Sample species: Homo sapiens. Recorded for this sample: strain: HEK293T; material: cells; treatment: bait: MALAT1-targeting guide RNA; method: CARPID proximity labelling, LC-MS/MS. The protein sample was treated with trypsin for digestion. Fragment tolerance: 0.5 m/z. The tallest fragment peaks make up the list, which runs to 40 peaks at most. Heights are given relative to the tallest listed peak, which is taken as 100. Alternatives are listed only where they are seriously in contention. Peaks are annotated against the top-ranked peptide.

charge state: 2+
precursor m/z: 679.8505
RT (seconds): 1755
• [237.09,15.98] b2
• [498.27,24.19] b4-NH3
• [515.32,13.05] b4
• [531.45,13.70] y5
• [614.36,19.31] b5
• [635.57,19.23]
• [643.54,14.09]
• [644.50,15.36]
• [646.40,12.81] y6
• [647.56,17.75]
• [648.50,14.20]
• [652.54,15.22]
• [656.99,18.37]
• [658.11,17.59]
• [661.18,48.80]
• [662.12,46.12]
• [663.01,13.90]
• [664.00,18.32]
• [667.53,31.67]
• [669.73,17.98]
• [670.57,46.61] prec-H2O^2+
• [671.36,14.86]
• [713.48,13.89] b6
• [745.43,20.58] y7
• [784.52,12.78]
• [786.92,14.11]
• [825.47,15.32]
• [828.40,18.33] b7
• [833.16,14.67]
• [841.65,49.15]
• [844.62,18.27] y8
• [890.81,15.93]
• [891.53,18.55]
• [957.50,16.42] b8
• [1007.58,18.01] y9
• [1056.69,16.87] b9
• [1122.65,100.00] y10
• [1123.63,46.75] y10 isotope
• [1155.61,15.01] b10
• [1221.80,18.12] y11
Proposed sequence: HVDYVVDQ[+0.9840]VVGK [almost certain]
Chemical formula: C61H95N15O20
Calculated mass: 1357.6878 Da
Precursor error: -1.0 ppm
Explained intensity: 49%
From protein: DNA topoisomerase 2-beta (TOP2B, Q02880)
Observed mass: 1357.686 Da
Stretches of unproven order: G11-K12